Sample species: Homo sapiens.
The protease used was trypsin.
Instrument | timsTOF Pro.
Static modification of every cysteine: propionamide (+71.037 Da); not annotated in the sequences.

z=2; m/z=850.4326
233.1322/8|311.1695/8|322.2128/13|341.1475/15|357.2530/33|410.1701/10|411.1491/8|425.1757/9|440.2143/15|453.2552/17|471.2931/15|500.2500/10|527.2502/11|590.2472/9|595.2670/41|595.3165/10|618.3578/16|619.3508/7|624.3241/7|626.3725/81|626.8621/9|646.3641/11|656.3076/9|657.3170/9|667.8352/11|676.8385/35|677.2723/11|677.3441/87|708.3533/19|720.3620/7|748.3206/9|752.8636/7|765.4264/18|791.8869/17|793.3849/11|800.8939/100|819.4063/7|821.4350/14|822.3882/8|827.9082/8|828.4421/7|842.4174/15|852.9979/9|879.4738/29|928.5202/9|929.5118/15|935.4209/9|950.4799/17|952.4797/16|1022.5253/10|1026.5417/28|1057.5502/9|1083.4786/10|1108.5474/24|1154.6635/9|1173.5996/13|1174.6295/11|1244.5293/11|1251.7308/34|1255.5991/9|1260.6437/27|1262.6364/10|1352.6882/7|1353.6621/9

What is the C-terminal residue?
The residue is lysine (K).

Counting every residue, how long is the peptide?
A total of 14 residues.

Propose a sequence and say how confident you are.
VPNESFFNFFNPLK, 0.99

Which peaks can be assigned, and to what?
357.2530,y3
471.2931,y4
618.3578,y5
765.4264,y6
879.4738,y7
1026.5417,y8
1173.5996,y9
1260.6437,y10
800.8939,y13^2
311.1695,b3
440.2143,b4
527.2502,b5
935.4209,b8
791.8869,y13-H2O^2
656.3076,b6-H2O
341.1475,internal PNE